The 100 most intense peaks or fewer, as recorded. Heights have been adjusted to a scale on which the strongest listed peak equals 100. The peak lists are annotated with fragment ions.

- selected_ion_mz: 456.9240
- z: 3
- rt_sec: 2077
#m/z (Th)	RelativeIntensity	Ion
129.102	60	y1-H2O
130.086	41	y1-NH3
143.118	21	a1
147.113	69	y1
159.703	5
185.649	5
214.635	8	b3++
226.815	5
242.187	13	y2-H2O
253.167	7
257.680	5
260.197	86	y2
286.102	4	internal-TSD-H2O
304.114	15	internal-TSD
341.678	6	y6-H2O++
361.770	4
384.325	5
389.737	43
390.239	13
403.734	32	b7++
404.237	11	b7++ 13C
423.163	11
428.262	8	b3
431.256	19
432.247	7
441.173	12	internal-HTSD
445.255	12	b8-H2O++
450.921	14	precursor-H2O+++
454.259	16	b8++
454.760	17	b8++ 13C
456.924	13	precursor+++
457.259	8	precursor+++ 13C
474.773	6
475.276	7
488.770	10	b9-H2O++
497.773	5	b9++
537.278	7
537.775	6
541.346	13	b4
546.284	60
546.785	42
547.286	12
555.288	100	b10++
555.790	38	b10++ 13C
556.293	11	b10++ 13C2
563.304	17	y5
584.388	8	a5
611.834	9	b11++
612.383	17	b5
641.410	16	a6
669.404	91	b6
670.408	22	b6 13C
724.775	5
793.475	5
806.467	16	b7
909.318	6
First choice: [+57.0215]-IRTLAGHTSDLK
Confidence: low, 60%
Neutral mass: 1367.750 Da

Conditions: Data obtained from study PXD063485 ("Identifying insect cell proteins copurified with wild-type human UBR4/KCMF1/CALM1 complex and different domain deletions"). Species sampled: Trichoplusia ni. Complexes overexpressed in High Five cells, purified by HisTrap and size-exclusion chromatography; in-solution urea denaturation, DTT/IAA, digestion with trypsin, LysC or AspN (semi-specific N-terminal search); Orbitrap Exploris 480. Sample conditions: strain: High Five cells; material: purified recombinant human UBR4/KCMF1/CALM1 complex with copurified insect proteins; extract: HisTrap affinity and size-exclusion purification. Proteins were proteolysed with trypsin. For these measurements the instrument was Orbitrap Exploris 480 and fragmentation was done by HCD.